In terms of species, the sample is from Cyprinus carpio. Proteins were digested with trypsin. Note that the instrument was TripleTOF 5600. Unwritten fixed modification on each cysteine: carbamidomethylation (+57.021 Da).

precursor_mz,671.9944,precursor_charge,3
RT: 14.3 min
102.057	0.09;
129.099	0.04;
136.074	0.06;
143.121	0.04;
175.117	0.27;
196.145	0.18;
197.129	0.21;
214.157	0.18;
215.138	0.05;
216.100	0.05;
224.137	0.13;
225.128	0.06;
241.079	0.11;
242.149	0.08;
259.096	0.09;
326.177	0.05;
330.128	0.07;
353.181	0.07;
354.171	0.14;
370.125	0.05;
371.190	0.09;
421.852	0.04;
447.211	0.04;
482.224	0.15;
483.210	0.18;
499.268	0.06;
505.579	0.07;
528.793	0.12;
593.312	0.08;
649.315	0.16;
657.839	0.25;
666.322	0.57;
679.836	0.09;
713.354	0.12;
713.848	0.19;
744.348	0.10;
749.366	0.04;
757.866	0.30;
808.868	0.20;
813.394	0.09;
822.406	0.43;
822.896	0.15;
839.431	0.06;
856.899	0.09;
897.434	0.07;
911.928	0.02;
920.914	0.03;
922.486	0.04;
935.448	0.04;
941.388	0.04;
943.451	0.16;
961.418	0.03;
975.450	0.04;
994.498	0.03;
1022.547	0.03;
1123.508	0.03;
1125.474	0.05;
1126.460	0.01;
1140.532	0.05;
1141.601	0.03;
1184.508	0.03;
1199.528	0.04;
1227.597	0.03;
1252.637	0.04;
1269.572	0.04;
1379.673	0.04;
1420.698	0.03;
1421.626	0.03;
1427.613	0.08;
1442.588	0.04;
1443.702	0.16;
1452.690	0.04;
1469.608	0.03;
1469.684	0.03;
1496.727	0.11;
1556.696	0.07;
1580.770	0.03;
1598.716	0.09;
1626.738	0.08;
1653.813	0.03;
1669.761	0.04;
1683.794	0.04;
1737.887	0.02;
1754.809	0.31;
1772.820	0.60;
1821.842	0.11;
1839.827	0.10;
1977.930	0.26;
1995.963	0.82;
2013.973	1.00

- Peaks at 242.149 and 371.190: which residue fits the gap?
  Peak-to-peak difference 129.041; matches glutamate (E), residue mass 129.043.

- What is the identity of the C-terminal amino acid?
  The residue is arginine (R).

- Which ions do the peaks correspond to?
  175.117 is y_1 +R, 528.793 is y_9²⁺, 593.312 is y_10²⁺ +E, 657.839 is y_11²⁺ +E, 1443.702 is y_12 +E, 757.866 is y_13²⁺ +A, 822.406 is y_14²⁺ +E, 1772.820 is y_15 +E, 943.451 is y_16²⁺ +L, 242.149 is b_2 +QL, 371.190 is b_3 +E, 1839.827 is b_16, 499.268 is y_4-NH3, 649.315 is y_11-NH3²⁺, 713.354 is y_12-H2O²⁺, 713.848 is y_12-NH3²⁺, 1496.727 is y_13-H2O, 749.366 is y_13-NH3²⁺, 1626.738 is y_14-NH3, 813.394 is y_14-H2O²⁺, 1754.809 is y_15-H2O, 224.137 is b_2-H2O, 225.128 is b_2-NH3, 353.181 is b_3-H2O, 354.171 is b_3-NH3, 482.224 is b_4-H2O, 483.210 is b_4-NH3, 941.388 is b_8-NH3, 1821.842 is b_16-H2O, 911.928 is b_16-NH3²⁺, 214.157 is a_2, 666.322 is parent-NH3³⁺, 2013.973 is parent, 330.128 is internal EEA

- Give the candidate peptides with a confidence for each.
  QLEEAEEEAQRANANRR (prob. 0.99)